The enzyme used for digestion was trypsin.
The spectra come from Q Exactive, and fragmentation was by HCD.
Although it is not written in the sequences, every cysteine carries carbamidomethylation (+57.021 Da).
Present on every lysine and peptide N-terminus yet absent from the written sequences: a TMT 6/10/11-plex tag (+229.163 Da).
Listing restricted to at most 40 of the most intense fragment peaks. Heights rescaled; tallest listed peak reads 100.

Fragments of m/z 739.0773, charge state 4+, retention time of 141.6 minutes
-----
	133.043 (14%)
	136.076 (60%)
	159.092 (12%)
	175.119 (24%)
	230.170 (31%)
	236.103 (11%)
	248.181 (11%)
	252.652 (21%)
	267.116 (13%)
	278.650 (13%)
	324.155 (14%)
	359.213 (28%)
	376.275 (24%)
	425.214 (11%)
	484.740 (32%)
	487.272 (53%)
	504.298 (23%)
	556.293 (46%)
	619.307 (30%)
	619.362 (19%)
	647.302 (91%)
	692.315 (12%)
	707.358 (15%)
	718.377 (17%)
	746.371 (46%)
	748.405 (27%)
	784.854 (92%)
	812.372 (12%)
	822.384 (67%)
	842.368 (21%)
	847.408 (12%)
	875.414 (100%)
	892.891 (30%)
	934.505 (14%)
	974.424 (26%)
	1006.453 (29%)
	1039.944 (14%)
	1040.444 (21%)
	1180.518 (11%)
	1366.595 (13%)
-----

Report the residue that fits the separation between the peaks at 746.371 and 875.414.
Observed 129.043, residue mass 129.043, matched to glutamate (E).

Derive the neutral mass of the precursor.
Taking the proton mass 1.00728 off the m/z and then multiplying by 4 gives 2952.280 Da.

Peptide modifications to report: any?
The answer is no.

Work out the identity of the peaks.
mz,ion
133.04,Imm-C(cam)
136.08,Imm-Y
159.09,Imm-W
175.12,y1+
230.17,cleaved tag
359.21,b1+
425.21,y3+
484.74,y7++
487.27,b2+
619.31,a3+
647.30,b3+
692.32,y10++
718.38,a4+
746.37,b4+
784.85,y12++
812.37,y6+
842.37,y13++
875.41,b5+
892.89,y14++
974.42,y15++
1006.45,b6+
1039.94,y16++
1040.44,y16++ 13C
1180.52,y9-NH3+
1366.60,y10-NH3+

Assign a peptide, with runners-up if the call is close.
EQCVEMYTDGQWNDRNCLYSR (0.99)
Likely interfering peptide: NSFEDPCSLSVENEK (3+), giving y1+ 376.28, y3+ 619.36, b4+ 707.36, y4+ 748.41, b5+ 822.38, y6+ 934.51